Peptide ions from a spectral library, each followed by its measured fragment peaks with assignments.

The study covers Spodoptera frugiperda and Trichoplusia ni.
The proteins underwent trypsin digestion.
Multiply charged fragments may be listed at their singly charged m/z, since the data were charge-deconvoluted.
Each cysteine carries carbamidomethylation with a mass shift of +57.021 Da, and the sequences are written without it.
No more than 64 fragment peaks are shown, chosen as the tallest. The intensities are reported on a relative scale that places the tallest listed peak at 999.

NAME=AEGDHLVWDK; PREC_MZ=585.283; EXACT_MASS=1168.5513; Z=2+
# ProductMz,RA,ion
110.0716,960,immonium H
129.1024,815,y1-18
130.0655,244,
130.0864,880,y1-17
147.1128,999,y1
155.0815,327,
155.0930,203,
159.0918,330,immonium W
159.1120,104,
171.0763,71,
173.0922,999,a2
174.0550,101,
175.1192,82,
189.0869,73,
201.0870,443,b2
217.0820,90,
223.1554,90,internal HL-28
226.1186,170,
244.1292,111,y2-18
245.1124,84,y2-17
249.0983,170,
251.1502,224,internal HL
253.0932,97,internal DH
262.1398,820,y2
266.1249,163,
285.0880,106,
292.1041,102,
302.1145,81,internal WD
310.1143,396,internal GDH
332.2075,85,
350.2184,112,internal HLV
366.1774,89,internal DHL
395.2060,89,
405.1884,74,
414.2710,75,
421.1459,103,
423.1988,440,internal GDHL
436.1971,115,
448.2195,557,y3
482.1994,227,a5
494.2737,73,
510.1946,327,b5
522.2674,377,
534.2315,119,
547.2877,382,y4
551.2225,93,
552.2410,127,
595.2828,337,a6
605.2673,90,b6-18
623.2774,546,b6
633.3012,113,
651.3188,163,
660.3709,235,y5
694.3517,180,a7
708.3447,71,
722.3462,362,b7
737.3216,110,
797.4308,394,y6
842.4985,117,
951.4672,72,y8-18
969.4772,411,y8
1023.4511,69,b9
1080.5092,203,y9-18
1098.5183,112,y9
Match confidence: almost certain

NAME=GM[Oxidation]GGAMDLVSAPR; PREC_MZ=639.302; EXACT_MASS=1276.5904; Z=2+
# ProductMz,RA,ion
110.0717,197,
113.0713,136,
115.0870,68,
120.0810,140,
124.0396,997,
129.1025,153,
130.0866,59,
131.0817,164,internal SA-28
133.0433,44,
133.0608,48,
136.0758,130,
141.0659,300,b2-64
143.0816,48,
147.1129,98,
155.0818,41,
158.0924,39,y1-17
159.0767,93,internal SA
166.0623,94,
175.1191,182,y1
185.1650,57,internal LV-28
186.0876,51,internal GGA
188.0377,399,
198.0875,87,b3-64
201.1234,47,internal DL-28
205.0643,314,b2
213.1600,50,internal LV
227.1159,40,
229.1178,46,internal DL
231.0796,34,
238.0828,51,
244.0948,35,
255.1095,54,b4-64
255.1459,277,y2-17
262.0856,99,b3
272.1722,297,y2
279.1363,40,
291.1096,153,a4
298.1508,63,
307.1415,52,
319.1082,36,b4
326.1462,257,b5-64
326.1818,35,y3-17
343.2086,160,y3
390.1437,41,b5
427.1472,41,
430.2413,565,y4
445.1894,37,
457.1853,79,b6-64
507.2213,37,
529.3102,385,y5
537.1767,99,
642.3940,548,y6
757.4208,540,y7
817.4712,185,
847.4095,94,
888.4608,480,y8
959.4976,195,y9
974.5190,91,
984.4691,132,
1016.5180,207,y10
1073.5406,999,y11
1097.5521,49,
1213.5984,105,
1275.6945,37,
Match confidence: almost certain